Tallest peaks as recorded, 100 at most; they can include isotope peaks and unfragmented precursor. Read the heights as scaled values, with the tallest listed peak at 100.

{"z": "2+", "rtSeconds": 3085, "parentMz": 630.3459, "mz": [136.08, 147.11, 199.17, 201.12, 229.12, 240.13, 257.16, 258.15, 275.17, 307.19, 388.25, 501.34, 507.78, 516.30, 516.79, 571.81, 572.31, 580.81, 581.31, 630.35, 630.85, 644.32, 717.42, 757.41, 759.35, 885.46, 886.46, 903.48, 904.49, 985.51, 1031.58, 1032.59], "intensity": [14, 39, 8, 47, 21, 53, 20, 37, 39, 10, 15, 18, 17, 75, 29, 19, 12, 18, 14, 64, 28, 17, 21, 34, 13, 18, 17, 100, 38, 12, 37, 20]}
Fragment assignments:
147.11	y1+ +K
275.17	y2+ +Q
388.25	y3+ +I
501.34	y4+ +L
717.42	y6+ +TD
903.48	y8+ +GE
1031.58	y9+ +K
516.30	y9++
580.81	y10++ +E
229.12	b2+ +VE
644.32	b6+
759.35	b7+ +D
985.51	b9+ +LI
257.16	y2-H2O+
258.15	y2-NH3+
885.46	y8-H2O+
507.78	y9-NH3++
571.81	y10-H2O++
201.12	a2+
630.35	precursor++
572.31	y10-H2O++ isotope
581.31	y10++ isotope
630.85	precursor++ isotope
886.46	y8-H2O+ isotope
904.49	y8+ isotope
1032.59	y9+ isotope
Hits:
1. VEKGETDLIQK, probability 0.99
Modifications: none
Theoretical neutral mass: 1258.6769 Da
Mass error: +0.3 ppm
Intensity explained: 84%
Backbone bonds with an ion: 9 of 10
Protein: Leucine-rich PPR motif-containing protein, mitochondrial (LRPPRC, P42704)
Residues: 866-876
Termini: one end was not made by the enzyme

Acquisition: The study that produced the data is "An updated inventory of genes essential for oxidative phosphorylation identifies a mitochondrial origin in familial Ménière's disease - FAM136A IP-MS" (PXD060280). Taxonomy: Homo sapiens. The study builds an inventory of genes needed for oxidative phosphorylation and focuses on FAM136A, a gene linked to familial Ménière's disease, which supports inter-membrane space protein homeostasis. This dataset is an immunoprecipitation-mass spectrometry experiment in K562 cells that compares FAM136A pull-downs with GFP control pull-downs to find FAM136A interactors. The digestion used trypsin. MS2 spectra: HCD, acquired on Orbitrap Exploris 480.